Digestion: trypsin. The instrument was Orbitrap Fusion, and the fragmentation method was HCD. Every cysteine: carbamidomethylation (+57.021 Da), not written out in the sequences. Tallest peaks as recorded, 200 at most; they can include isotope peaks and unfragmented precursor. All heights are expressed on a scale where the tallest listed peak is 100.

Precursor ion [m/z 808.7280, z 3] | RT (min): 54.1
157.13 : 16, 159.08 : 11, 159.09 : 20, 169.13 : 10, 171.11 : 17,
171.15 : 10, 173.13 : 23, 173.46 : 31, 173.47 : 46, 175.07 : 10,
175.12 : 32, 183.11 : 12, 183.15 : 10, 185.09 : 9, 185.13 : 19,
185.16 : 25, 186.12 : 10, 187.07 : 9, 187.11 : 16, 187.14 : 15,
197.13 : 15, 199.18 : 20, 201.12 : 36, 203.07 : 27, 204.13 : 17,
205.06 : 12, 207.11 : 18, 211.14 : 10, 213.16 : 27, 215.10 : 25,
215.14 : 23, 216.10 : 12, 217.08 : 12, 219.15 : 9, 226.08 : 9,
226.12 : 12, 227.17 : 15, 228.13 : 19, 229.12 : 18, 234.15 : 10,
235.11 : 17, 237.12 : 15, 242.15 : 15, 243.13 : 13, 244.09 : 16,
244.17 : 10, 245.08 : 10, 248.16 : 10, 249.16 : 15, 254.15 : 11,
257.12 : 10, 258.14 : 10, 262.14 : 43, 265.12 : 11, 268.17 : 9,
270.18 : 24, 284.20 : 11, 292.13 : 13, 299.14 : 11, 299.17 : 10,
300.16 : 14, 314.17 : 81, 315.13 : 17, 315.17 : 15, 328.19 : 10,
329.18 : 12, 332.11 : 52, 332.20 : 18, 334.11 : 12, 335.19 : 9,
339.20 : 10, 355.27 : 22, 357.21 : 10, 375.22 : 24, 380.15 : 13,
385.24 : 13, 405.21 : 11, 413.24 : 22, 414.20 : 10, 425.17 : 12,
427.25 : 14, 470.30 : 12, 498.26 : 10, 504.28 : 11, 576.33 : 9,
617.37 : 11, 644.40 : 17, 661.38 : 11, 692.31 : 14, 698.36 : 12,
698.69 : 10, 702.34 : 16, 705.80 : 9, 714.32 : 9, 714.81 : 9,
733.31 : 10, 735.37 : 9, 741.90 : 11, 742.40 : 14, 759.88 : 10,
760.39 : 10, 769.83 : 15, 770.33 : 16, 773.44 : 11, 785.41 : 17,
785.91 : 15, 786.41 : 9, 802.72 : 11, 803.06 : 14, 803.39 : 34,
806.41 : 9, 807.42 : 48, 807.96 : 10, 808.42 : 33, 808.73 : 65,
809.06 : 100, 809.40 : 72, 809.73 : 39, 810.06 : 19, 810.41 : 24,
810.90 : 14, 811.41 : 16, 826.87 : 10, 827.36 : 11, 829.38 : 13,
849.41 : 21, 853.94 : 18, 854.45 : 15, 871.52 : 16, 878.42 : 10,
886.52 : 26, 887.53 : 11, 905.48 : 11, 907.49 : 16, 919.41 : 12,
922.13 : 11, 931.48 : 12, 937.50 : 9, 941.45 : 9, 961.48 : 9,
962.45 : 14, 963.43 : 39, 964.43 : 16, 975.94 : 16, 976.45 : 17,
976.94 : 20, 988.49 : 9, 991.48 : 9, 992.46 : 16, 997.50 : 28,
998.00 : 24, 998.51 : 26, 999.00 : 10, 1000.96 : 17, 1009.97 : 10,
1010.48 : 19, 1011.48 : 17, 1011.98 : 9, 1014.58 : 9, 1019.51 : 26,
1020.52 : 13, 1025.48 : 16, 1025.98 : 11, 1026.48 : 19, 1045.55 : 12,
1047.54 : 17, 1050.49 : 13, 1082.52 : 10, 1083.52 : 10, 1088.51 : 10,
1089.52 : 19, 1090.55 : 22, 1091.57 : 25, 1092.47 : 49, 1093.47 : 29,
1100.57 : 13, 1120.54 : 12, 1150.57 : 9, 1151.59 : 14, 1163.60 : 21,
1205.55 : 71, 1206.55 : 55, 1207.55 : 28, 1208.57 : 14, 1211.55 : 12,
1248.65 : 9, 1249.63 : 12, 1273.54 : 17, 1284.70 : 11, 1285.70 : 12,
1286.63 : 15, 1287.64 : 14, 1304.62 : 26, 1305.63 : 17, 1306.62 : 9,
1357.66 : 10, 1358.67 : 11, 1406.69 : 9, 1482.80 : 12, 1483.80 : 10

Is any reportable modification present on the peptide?
No modifications to list.

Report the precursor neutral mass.
The neutral mass is 2423.162 Da, from (m/z − 1.00728) × 3.

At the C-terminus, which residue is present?
That is lysine (K).

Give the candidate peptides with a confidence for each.
SDEVDATHSPSFHQIEGLVIDK, 99%

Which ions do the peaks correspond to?
m/z 175.07: a2
m/z 203.07: b2
m/z 262.14: y2
m/z 332.11: b3
m/z 357.21: y3-H2O
m/z 375.22: y3
m/z 576.33: y10++
m/z 644.40: y6
m/z 698.36: y19+++
m/z 698.69: y19+++ isotope
m/z 705.80: b13++
m/z 741.90: y13++
m/z 742.40: y13++ isotope
m/z 769.83: b14++
m/z 770.33: b14++ isotope
m/z 773.44: y7
m/z 785.41: y14++
m/z 785.91: y14++ isotope
m/z 786.41: y14++ 2nd isotope
m/z 802.72: p-H2O+++
m/z 803.06: p-H2O+++ isotope
m/z 803.39: p-H2O+++ 2nd isotope
m/z 808.73: p+++
m/z 809.06: p+++ isotope
m/z 809.40: p+++ 2nd isotope
m/z 809.73: p+++ 3rd isotope
m/z 853.94: y15++
m/z 854.45: y15++ isotope
m/z 886.52: y8
m/z 887.53: y8 isotope
m/z 931.48: y17-NH3++
m/z 975.94: b18++
m/z 976.45: b18++ isotope
m/z 976.94: b18++ 2nd isotope
m/z 988.49: y18-H2O++
m/z 997.50: y18++
m/z 998.00: y18++ isotope
m/z 998.51: y18++ 2nd isotope
m/z 999.00: y18++ 3rd isotope
m/z 1014.58: y9
m/z 1025.48: b19++
m/z 1025.98: b19++ isotope
m/z 1026.48: b19++ 2nd isotope
m/z 1273.54: b12
m/z 1482.80: y13
m/z 1483.80: y13 isotope